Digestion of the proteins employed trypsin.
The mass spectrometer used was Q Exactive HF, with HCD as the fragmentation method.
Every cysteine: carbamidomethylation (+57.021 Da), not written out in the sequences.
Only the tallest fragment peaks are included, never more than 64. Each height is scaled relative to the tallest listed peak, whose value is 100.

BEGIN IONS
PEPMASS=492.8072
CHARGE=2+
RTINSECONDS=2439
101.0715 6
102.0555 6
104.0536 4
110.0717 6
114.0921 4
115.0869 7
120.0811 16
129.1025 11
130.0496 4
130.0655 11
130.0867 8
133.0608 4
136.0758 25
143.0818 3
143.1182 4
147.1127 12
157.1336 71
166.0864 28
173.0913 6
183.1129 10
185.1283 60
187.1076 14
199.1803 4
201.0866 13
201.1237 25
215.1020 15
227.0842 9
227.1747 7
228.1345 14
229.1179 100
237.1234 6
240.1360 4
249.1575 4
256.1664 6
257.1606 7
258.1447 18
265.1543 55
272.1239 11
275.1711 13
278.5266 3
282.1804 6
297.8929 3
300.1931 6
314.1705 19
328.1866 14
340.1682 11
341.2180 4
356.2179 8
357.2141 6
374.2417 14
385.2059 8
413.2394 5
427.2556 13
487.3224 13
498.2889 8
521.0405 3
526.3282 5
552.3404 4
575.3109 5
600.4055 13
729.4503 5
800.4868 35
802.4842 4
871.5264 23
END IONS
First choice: IAAEILVQK
Reliability: 99%
Modifications: none
Formula: C45H81N11O13
Calculated mass: 983.6015 Da
Mass error: -1.7 ppm
Bond coverage: 8 of 8
Order not fixed by the main ion series: none
Fragment assignments: y1 (147.1127), y2 (275.1711), y3 (374.2417), y4 (487.3224), y5 (600.4055), y6 (729.4503), y7 (800.4868), y8 (871.5264), b2 (185.1283), b3 (256.1664), b4 (385.2059), b5 (498.2889), y1-18 (129.1025), y1-17 (130.0867), y2-18 (257.1606), y2-17 (258.1447), y3-17 (357.2141), y6-18(2+) (356.2179), y8-18(2+) (427.2556), a2 (157.1336), internal AAE (272.1239), internal AEI (314.1705), internal LVQ (341.2180), Q immonium (101.0715), E immonium (102.0555)